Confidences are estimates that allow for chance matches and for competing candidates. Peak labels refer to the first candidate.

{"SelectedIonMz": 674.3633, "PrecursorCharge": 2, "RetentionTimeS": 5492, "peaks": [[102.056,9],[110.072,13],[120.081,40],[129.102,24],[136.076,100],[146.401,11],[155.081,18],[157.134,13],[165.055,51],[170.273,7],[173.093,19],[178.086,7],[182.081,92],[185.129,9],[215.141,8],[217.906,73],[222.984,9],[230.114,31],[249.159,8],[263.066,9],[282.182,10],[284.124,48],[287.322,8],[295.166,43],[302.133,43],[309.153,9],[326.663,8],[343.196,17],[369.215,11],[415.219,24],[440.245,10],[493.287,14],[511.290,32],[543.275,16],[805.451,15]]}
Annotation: 136.08 imm(Y), 182.08 y1, 284.12 b3-H2O, 302.13 b3, 295.17 y2, 511.29 internal PALSAA, 230.11 internal SAA, 415.22 b4, 173.09 b2, 155.08 b2-H2O, 343.20 internal ALSA, 543.28 b5, 805.45 y8, 157.13 internal AL-CO, 369.22 internal PALS, 282.18 internal PAL, 185.13 internal AL, 102.06 imm(E)
ID: ATELQPALSAALY - high
Modified residues: none
Elemental formula: C61H98N14O20
Calculated mass: 1346.7082 Da
Intensity explained: 64%
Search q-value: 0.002
Organism: Homo sapiens
Measured neutral mass: 1346.712 Da

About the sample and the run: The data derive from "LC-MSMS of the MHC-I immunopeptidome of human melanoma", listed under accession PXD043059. The sample derives from Homo sapiens. Experimental condition: extract: MHC class I immunoprecipitated peptides. Note that the peptides were measured with no protease digestion. Instrument = orbitrap.